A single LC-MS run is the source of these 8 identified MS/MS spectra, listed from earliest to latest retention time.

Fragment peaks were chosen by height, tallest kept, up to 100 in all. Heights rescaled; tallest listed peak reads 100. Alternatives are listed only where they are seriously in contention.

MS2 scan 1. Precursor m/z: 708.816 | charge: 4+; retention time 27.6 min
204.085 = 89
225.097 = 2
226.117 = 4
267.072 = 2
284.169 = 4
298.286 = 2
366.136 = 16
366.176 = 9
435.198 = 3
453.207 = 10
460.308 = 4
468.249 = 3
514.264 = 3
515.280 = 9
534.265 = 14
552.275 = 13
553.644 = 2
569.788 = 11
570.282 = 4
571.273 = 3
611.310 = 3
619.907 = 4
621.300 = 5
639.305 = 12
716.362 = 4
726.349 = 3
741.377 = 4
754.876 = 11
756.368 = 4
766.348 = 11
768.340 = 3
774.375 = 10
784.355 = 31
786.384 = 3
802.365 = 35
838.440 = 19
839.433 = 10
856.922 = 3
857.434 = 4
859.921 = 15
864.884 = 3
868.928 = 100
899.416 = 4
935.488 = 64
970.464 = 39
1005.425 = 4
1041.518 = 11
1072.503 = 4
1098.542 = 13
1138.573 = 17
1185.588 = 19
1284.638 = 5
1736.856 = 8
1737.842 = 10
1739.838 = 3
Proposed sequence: IDHSVSYPPGAVTEHK with O-linked sugar of composition HexNAc3Hex3 (+1095.397 Da) (unlocalised)
Match confidence: 90%
Peaks accounted for: 204.085 HexNAc oxonium, 225.097 internal HS, 226.117 internal PGA, 284.169 y2, 366.136 HexHexNAc oxonium, 366.176 b3, 435.198 b4-H2O, 453.207 b4, 468.249 y9 2+, 514.264 y4, 534.265 b5-H2O, 552.275 b5, 611.310 a6, 621.300 b6-H2O, 639.305 b6, 741.377 y7, 754.876 y14 2+, 774.375 a7, 784.355 b7-H2O, 802.365 b7, 838.440 y8, 868.928 Y0 2+, 899.416 b8, 935.488 y9, 970.464 Y1 2+, 1098.542 y10, 1185.588 y11, 1284.638 y12, 1736.856 Y0

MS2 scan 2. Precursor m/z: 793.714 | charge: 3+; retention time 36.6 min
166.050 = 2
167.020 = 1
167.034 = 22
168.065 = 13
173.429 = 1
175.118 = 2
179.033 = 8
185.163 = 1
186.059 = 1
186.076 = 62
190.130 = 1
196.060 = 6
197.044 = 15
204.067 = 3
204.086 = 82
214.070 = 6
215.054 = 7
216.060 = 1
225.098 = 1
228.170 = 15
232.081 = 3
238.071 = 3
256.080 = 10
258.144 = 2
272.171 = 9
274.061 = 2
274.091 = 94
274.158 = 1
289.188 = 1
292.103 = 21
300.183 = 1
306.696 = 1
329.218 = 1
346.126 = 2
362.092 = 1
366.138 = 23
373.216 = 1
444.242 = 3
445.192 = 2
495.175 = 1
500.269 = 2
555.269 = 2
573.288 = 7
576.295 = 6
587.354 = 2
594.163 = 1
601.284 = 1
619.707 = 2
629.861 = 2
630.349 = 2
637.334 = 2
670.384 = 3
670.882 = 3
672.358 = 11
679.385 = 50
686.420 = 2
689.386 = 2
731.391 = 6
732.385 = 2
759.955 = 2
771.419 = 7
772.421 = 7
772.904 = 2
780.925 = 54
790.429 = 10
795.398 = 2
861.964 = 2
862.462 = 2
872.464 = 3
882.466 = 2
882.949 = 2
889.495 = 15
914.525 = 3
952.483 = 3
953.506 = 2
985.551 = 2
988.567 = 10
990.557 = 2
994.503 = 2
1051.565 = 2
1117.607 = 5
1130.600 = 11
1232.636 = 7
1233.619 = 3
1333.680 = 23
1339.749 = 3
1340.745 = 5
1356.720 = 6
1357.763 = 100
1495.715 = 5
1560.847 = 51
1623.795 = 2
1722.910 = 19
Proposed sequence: VKTDEVVTLTPR plus O-linked sugar of composition HexNAc2Hex2NeuAc1 (+1021.360 Da), site not determined
Match confidence: 90%
Peaks accounted for: 168.065 HexNAc-2H2O oxonium, 175.118 y1, 186.076 HexNAc-H2O oxonium, 204.086 HexNAc oxonium, 228.170 b2, 272.171 y2, 274.091 NeuAc-H2O oxonium, 292.103 NeuAc oxonium, 329.218 b3, 346.126 internal TDE, 366.138 HexHexNAc oxonium, 373.216 y3, 444.242 b4, 445.192 internal TDEV, 555.269 b5-H2O, 573.288 b5, 587.354 y5, 629.861 y11 2+, 672.358 b6, 679.385 Y0 2+, 686.420 y6, 771.419 b7, 772.421 b7 isotope, 780.925 Y1 2+, 872.464 b8, 914.525 y8, 985.551 b9, 1130.600 y10, 1357.763 Y0, 1560.847 Y1

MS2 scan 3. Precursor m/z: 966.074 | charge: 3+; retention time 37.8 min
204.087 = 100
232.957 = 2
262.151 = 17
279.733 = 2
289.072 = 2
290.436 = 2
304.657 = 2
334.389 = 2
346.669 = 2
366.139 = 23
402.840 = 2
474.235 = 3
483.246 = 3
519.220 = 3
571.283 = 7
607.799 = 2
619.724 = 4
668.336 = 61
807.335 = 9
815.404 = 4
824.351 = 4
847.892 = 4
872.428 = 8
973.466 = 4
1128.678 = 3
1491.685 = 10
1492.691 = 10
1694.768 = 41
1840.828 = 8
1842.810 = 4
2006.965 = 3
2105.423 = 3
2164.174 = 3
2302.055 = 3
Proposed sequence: FEN(HexNAc3Hex4Fuc1)QTGFPPPDSR isolated at M+1
Match confidence: 90%
Peaks accounted for: 204.087 HexNAc oxonium, 262.151 y2, 366.139 HexHexNAc oxonium, 474.235 y4, 519.220 b4, 571.283 y5, 668.336 y6, 807.335 b7-NH3, 815.404 y7, 824.351 b7, 847.892 Y1 2+, 872.428 y8, 973.466 y9, 1491.685 Y0, 1492.691 Y0 isotope, 1694.768 Y1, 1840.828 Y1+Fuc

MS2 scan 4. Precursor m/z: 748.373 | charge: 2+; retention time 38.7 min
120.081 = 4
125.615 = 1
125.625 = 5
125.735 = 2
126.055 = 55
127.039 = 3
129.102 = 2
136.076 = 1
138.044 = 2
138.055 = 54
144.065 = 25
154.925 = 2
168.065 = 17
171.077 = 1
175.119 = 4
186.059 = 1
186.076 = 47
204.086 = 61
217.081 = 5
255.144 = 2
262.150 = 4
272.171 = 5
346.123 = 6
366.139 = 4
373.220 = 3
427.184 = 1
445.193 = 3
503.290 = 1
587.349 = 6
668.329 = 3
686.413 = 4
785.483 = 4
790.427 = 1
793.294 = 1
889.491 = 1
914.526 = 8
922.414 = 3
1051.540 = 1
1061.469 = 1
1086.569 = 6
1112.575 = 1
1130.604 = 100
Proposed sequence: TDEVVTLTPR + O-linked sugar of composition HexNAc1Hex1 (+365.132 Da) (site open)
Match confidence: 90%
Peaks accounted for: 138.055 HexNAc fragment oxonium, 144.065 HexNAc fragment oxonium, 168.065 HexNAc-2H2O oxonium, 175.119 y1, 186.076 HexNAc-H2O oxonium, 204.086 HexNAc oxonium, 217.081 b2, 255.144 y2-NH3, 272.171 y2, 346.123 b3, 366.139 HexHexNAc oxonium, 373.220 y3, 427.184 b4-H2O, 445.193 b4, 587.349 y5, 686.413 y6, 785.483 y7, 914.526 y8, 1130.604 Y0

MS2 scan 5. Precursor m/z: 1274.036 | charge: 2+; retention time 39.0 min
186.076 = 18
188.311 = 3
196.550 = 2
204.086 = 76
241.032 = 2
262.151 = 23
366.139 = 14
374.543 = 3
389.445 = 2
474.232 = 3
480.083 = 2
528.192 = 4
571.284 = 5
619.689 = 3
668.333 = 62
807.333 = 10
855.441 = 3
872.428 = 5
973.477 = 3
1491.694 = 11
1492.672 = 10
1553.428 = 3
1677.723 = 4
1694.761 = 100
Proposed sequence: FEN(HexNAc2Hex4)QTGFPPPDSR isolated at M+1
Match confidence: 90%
Peaks accounted for: 186.076 HexNAc-H2O oxonium, 204.086 HexNAc oxonium, 262.151 y2, 366.139 HexHexNAc oxonium, 474.232 y4, 528.192 Hex2HexNAc oxonium, 571.284 y5, 668.333 y6, 807.333 b7-NH3, 872.428 y8, 973.477 y9, 1491.694 Y0, 1694.761 Y1

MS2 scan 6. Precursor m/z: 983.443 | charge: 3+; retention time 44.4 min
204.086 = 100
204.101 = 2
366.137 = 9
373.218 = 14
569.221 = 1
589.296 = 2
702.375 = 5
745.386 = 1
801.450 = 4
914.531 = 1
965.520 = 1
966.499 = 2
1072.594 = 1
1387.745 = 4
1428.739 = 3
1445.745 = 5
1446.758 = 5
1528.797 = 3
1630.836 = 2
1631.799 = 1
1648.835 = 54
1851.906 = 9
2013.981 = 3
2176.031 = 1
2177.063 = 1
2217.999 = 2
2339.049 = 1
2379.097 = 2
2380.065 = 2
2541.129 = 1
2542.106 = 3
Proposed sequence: AN(HexNAc5Hex3)STGTLVITDPTR isolated at M+1
Match confidence: 90%
Peaks accounted for: 204.086 HexNAc oxonium, 366.137 HexHexNAc oxonium, 373.218 y3, 589.296 y5, 702.375 y6, 801.450 y7, 914.531 y8, 1072.594 y10, 1445.745 Y0, 1446.758 Y0 isotope, 1648.835 Y1, 1851.906 Y2, 2013.981 Y3, 2176.031 Y4

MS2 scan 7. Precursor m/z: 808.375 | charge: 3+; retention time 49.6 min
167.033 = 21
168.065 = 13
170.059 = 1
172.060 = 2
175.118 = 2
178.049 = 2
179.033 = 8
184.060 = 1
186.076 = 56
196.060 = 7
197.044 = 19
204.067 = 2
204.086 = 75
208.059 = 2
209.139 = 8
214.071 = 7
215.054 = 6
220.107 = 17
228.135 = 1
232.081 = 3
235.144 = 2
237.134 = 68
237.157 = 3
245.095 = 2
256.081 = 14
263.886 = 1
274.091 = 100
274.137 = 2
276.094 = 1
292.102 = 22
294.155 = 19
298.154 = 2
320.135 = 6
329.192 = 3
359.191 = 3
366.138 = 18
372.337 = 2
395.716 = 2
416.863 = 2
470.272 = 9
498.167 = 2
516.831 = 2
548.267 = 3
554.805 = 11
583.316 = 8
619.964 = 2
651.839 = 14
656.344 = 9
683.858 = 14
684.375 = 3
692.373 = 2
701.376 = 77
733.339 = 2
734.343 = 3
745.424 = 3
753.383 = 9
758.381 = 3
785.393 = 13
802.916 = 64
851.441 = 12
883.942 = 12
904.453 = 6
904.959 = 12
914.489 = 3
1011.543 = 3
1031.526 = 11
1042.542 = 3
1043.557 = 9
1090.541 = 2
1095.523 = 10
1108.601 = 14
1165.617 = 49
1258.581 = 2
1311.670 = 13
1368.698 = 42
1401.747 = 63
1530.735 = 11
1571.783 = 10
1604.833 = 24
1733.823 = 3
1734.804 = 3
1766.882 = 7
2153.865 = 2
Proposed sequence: VHGPPTETLPTPR plus O-linked sugar of composition HexNAc2Hex2NeuAc1 (+1021.360 Da), site not determined
Match confidence: 90%
Peaks accounted for: 168.065 HexNAc-2H2O oxonium, 175.118 y1, 186.076 HexNAc-H2O oxonium, 204.086 HexNAc oxonium, 209.139 a2, 237.134 b2, 274.091 NeuAc-H2O oxonium, 292.102 NeuAc oxonium, 294.155 b3, 366.138 HexHexNAc oxonium, 470.272 y4, 554.805 y10 2+, 583.316 y11 2+, 651.839 y12 2+, 701.376 Y0 2+, 802.916 Y1 2+, 914.489 y8, 1011.543 y9, 1108.601 y10, 1165.617 y11, 1401.747 Y0, 1604.833 Y1

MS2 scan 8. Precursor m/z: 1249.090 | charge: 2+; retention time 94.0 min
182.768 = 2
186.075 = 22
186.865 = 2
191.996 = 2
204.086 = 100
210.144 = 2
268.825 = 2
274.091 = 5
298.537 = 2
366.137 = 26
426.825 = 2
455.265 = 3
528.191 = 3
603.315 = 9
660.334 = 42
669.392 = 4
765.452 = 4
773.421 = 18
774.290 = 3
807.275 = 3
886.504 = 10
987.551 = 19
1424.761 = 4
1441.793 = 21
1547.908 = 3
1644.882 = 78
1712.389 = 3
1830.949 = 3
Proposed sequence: LNN(HexNAc2Hex4)ITIIGPLDMK isolated at M+1
Match confidence: 90%
Peaks accounted for: 186.075 HexNAc-H2O oxonium, 204.086 HexNAc oxonium, 366.137 HexHexNAc oxonium, 455.265 b4, 528.191 Hex2HexNAc oxonium, 603.315 y5, 660.334 y6, 669.392 b6, 765.452 b7-NH3, 773.421 y7, 886.504 y8, 987.551 y9, 1441.793 Y0, 1644.882 Y1

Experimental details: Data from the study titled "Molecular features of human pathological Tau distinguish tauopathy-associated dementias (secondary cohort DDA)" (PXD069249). The biological material was derived from Homo sapiens. Pathological Tau was isolated from post-mortem brain tissue of people with different tauopathies to find disease-specific molecular features. This subset compares progressive supranuclear palsy, corticobasal degeneration and Pick's disease in one brain region (Brodmann area 39). Protease for the digest: trypsin. MS2 spectra: HCD, acquired on Q Exactive HF.